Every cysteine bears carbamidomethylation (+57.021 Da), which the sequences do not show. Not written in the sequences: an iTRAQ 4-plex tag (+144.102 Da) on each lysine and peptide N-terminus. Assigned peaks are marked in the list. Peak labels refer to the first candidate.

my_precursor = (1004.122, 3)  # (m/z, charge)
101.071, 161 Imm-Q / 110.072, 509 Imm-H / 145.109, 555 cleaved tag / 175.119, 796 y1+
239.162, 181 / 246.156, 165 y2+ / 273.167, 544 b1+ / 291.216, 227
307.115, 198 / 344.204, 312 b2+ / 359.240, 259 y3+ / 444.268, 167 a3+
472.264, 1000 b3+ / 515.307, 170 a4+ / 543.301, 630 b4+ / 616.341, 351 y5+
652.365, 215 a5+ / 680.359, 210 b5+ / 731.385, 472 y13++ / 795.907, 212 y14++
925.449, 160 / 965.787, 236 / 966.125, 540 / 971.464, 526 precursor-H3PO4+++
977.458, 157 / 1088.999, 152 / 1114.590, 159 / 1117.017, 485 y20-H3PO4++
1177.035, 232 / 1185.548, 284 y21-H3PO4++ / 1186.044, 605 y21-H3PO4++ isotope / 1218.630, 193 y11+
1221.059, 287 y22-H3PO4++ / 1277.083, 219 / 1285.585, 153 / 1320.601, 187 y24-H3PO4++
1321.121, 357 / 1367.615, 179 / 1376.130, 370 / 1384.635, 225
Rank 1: QAQAHGS(+79.97)EEEEESRSATTLEQEIAR (prob. 0.95)
PTMs: phosphorylation on S7
Elemental formula: C115[13C]3H193N37[15N]O52P
Monoisotopic mass: 3009.3435 Da
Cleavages seen: 12 of 24
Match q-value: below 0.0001
Neutral mass: 3009.344 Da
Stretches of unproven order: G6-E11, S13-R14, S15-E20, Q21-E22

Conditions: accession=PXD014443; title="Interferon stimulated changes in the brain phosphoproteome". The analysed material came from Mus musculus. Sample conditions: material: primary astrocytes; extract: singly phosphorylated peptides; fraction: 2. For digestion, trypsin was used. Acquired on Q Exactive.